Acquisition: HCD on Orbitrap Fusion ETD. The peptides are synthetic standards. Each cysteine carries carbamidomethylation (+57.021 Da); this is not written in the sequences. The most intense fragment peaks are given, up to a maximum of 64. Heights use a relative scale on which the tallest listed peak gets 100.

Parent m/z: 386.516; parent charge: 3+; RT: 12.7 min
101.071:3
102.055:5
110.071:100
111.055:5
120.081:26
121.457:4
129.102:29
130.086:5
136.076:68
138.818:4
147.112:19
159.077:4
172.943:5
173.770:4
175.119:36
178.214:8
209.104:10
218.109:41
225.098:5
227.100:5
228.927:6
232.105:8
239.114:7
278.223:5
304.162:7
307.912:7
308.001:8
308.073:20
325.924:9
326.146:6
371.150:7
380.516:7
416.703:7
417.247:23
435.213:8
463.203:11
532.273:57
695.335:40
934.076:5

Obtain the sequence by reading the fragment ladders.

Taking the precursor at m/z 386.516 with its charge of 3+, we get a neutral mass of 1156.526 Da.

Start at 19.018 (water plus a proton) and follow the y series from the C-terminus:
y1 175.119: +156.101 = R
y2 304.162: +129.043 = E
y3 417.247: +113.085 = L/I
y4 532.273: +115.026 = D
y5 695.335: +163.062 = Y
Whole peptide (MH+) minus the last y ion: 462.20 = a gap, not read here

Series: b; read from: N-terminus; start: a proton (1.007):
b2 239.114: +238.107 = tentatively H + T, order unknown
b3 326.146: +87.032 = S
b4 463.203: +137.057 = H

Reading, N- to C-terminus: <gap 238.107>SHYDLER (unresolved stretches are given as masses). L is written for L/I.

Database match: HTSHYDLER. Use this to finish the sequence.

HT accounts for the 238.107 gap (calc. 238.107).
The peptide's calculated mass is 1156.526 Da.

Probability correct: 0.99
Annotation: 110.071 (immonium H) | 136.076 (immonium Y) | 532.273 (y4) | 695.335 (y5) | 175.119 (y1) | 417.247 (y3) | 463.203 (b4) | 232.105 (b4^2) | 435.213 (a4) | 380.516 (p-18^3) | 416.703 (y6^2) | 304.162 (y2) | 371.150 (b6^2) | 239.114 (b2) | 326.146 (b3) | 225.098 (internal SH) | 111.055 (b2-18^2) | 102.055 (immonium E)